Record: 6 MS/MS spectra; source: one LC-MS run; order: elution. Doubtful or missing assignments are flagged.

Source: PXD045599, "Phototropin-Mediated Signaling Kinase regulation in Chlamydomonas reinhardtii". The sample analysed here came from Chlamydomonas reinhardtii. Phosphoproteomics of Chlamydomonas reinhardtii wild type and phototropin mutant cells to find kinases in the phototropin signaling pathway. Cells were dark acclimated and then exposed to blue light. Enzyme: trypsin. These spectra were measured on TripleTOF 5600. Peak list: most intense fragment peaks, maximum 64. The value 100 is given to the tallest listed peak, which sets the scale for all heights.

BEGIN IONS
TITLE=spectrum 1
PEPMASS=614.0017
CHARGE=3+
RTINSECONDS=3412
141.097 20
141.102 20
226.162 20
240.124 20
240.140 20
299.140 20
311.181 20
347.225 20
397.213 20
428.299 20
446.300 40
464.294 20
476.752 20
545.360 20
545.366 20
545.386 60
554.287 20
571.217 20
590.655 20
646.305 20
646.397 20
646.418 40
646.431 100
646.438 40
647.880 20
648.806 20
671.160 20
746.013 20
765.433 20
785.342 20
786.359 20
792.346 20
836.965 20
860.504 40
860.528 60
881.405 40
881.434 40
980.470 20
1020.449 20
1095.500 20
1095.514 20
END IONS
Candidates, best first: {"APAAPKDDDVDVTVVTVK": 0.90}
Molecular formula: C80H134N20O29
Precursor mass error: +11.2 ppm
Bonds covered: 7 of 17
Protein: Protein disulfide-isomerase (PDI, O48949)
Peak assignments:
446.300: y4
646.418: y6
860.504: y8
881.405: b9
141.102: a2
347.225: y3
545.366: y5
980.470: b10
1095.500: b11

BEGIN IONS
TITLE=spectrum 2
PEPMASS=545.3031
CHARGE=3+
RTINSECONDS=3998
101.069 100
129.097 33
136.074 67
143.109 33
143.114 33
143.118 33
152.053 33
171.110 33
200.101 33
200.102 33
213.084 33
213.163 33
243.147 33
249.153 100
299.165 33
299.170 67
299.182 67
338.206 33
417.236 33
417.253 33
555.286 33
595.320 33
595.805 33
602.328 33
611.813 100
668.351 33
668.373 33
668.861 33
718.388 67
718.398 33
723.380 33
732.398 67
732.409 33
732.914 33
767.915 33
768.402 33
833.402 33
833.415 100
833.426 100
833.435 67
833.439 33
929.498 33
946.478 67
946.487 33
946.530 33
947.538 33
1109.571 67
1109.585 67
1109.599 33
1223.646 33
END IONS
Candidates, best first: {"VAQLLYLDSVDNKR": 0.99}
Molecular formula: C72H120N20O23
Precursor mass error: +2.4 ppm
Bonds covered: 9 of 13
Protein: ATP-dependent Clp protease proteolytic subunit (CHLRE_12g486100v5, A8IL21)
Peak assignments:
611.813: y10(2+)
833.415: y7
136.074: immonium Y
299.170: b3
718.388: y6
732.398: y12(2+)
1109.571: y9
143.118: a2
171.110: b2
417.253: y3
555.286: y9(2+)
668.373: y11(2+)
723.380: y12-H2O(2+)
767.915: y13(2+)
946.487: y8

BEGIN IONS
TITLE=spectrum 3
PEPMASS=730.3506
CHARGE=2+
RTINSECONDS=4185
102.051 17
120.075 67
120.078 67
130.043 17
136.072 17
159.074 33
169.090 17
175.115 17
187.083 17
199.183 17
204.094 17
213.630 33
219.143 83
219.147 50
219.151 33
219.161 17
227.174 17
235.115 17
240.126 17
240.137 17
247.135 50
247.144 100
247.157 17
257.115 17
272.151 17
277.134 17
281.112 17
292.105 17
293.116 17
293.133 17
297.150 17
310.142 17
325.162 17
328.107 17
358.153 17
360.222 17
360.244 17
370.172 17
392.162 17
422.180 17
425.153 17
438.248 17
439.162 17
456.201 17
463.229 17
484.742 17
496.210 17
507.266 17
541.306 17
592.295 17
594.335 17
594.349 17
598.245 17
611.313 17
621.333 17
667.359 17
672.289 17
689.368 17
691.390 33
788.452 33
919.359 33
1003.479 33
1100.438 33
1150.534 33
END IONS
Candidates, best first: not identified

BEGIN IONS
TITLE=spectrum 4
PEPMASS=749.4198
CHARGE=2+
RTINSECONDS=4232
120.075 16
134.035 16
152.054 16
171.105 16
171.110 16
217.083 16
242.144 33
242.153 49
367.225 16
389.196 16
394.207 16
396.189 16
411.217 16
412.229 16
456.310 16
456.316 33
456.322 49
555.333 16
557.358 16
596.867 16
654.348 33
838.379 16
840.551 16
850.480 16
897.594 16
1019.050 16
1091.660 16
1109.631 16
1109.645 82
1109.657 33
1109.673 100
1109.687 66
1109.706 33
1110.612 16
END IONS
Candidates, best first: {"AVAM[Oxidation]PDGGLITPVLK": 0.99}
Molecular formula: C67H116N16O20S
Precursor mass error: -1.5 ppm
Bonds covered: 7 of 14
Protein: Dihydrolipoamide acetyltransferase component of pyruvate dehydrogenase complex (CHLRE_03g158900v5, A0A2K3DW88)
Peak assignments:
242.153: b3
456.316: y4
1109.657: y11
171.110: b2
555.333: y11(2+)
557.358: y5
840.551: y8
897.594: y9
1091.660: y11-H2O

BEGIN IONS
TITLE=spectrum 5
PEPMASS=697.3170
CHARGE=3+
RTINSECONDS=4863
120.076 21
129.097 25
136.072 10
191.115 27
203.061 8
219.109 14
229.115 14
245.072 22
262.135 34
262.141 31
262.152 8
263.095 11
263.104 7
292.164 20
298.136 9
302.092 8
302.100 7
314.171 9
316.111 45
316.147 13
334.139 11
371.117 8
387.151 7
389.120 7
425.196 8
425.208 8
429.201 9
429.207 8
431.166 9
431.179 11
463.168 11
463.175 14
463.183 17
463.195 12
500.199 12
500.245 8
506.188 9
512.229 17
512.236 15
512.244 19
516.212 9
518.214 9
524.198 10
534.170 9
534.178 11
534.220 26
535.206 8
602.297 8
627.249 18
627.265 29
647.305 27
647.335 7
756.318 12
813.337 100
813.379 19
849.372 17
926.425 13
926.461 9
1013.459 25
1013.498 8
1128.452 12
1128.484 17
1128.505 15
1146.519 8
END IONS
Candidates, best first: {"AFDEAISDLDSLGEDSYKD": 0.99}
Molecular formula: C89H132N20O38
Precursor mass error: +13.4 ppm
Bonds covered: 15 of 18
Protein: 14-3-3-like protein (erb14, Q7X7A7)
Peak assignments:
813.337: y7
262.141: y2
627.265: y5
191.115: a2
647.305: b6
534.220: b5
1013.459: y9
1128.484: y10
463.183: b4
849.372: b8
512.236: y4
219.109: b2
926.425: y8
756.318: y6
334.139: b3
431.179: SDLD internal
314.171: EAI internal
429.201: DEAI internal
516.212: b5-H2O
425.208: y3
1146.519: b11-H2O
302.100: GED internal

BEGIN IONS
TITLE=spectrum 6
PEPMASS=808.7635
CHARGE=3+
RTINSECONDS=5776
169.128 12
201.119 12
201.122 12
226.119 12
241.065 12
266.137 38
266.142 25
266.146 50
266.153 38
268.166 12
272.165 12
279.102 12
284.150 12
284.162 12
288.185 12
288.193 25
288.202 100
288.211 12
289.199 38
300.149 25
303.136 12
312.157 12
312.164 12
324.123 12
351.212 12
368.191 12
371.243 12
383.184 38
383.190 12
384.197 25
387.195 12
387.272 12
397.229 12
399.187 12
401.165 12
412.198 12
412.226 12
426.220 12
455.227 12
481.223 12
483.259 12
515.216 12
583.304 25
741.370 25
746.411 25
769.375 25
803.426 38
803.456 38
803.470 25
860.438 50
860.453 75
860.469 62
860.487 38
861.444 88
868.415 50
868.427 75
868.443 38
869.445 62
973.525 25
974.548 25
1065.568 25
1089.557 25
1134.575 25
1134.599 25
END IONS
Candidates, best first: {"VPAGWDEIPVSIADLGGTEIDLR picked at isotope +1": 0.90}
Molecular formula: C108H171N27O36
Bonds covered: 7 of 22
Protein: PsbP C-terminal domain-containing protein (CHLRE_03g198950v5, A8IXU9)
Peak assignments:
288.202: y2
860.453: y8
868.415: b8
803.426: y7
746.411: y6
973.525: y9
268.166: b3